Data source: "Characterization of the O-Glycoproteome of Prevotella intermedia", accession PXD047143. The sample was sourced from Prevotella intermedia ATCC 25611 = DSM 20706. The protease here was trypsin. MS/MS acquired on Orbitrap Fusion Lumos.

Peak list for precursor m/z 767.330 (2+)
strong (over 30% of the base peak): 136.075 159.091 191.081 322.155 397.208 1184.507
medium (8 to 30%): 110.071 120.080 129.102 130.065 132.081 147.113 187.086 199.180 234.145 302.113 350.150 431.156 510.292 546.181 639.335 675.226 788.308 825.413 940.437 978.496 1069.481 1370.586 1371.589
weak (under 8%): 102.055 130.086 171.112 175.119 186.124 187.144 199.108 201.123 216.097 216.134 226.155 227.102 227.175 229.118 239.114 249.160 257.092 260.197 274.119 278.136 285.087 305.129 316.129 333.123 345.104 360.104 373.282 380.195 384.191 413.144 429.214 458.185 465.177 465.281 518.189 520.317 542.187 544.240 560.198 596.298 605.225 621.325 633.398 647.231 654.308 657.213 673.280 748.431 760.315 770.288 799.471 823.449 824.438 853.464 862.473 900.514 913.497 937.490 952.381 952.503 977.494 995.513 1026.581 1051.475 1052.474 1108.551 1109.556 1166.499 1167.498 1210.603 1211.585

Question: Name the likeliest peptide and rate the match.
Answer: {"YWDEDWELYSK": 0.99}

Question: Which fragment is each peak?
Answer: 102.055 Imm-E, 129.102 y1-H2O, 130.086 y1-NH3, 136.075 Imm-Y, 147.113 y1, 159.091 Imm-W, 216.134 y2-H2O, 234.145 y2, 274.119 internal WD-CO, 302.113 internal WD, 316.129 internal WE, 322.155 a2, 350.150 b2, 360.104 internal DED, 397.208 y3, 413.144 internal WDE-H2O, 429.214 internal WEL, 431.156 internal WDE, 465.177 b3, 510.292 y4, 544.240 internal DWEL, 546.181 internal WDED, 560.198 internal EDWE, 621.325 y5-H2O, 639.335 y5, 825.413 y6, 940.437 y7, 1051.475 y8-H2O, 1052.474 y8-H2O M+1, 1069.481 y8, 1166.499 y9-H2O, 1167.498 y9-H2O M+1, 1184.507 y9, 1370.586 y10, 1371.589 y10 M+1
Apparently also in the isolation window: IITHPNFNGNTLDNDIM[+15.9949]LIK (3+, m/z 767.06): 227.175 b2, 260.197 y2, 373.282 y3, 465.281 b4, 520.317 y4, 633.398 y5, 748.431 y6, 823.449 b7, 862.473 y7, 937.490 b8, 977.494 y8, 1108.551 b10